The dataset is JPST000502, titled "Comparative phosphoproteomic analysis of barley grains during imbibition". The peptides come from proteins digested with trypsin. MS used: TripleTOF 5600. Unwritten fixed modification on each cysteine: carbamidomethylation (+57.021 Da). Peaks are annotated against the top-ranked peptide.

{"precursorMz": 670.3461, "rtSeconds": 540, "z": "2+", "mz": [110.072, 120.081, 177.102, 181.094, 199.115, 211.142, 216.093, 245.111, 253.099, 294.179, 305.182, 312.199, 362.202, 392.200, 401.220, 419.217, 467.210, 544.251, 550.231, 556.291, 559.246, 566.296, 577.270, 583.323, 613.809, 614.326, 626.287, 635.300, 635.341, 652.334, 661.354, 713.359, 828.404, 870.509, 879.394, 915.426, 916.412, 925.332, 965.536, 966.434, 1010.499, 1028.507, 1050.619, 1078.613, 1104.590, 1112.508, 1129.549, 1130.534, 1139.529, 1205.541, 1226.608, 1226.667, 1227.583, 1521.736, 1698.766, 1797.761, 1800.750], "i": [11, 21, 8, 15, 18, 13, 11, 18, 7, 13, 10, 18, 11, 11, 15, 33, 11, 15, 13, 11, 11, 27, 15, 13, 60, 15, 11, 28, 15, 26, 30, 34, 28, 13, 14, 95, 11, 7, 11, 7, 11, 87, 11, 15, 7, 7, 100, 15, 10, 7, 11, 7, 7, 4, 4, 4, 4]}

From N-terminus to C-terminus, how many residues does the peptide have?
13 residues in total.

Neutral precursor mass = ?
Evaluating 2 × (m/z − 1.00728) gives 1338.678 Da.

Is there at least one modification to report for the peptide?
No, none.

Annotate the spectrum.
1129.549 is y11, 915.426 is y9, 1028.507 is y10, 613.809 is y12^2, 713.359 is y7, 419.217 is y5, 661.354 is p-H2O^2, 828.404 is y8, 566.296 is y6, 120.081 is immonium F, 401.220 is y5-H2O, 211.142 is b2, 294.179 is b3-H2O, 1226.608 is y12, 362.202 is y4, 1010.499 is y10-H2O, 305.182 is y3, 1112.508 is y11-NH3

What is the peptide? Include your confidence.
LPTLSDFFGGSAK (prob. 0.99)

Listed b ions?
b2.

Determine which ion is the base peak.
It is y11 at m/z 1129.549: the last 11 residues (TLSDFFGGSAK), charge 1+.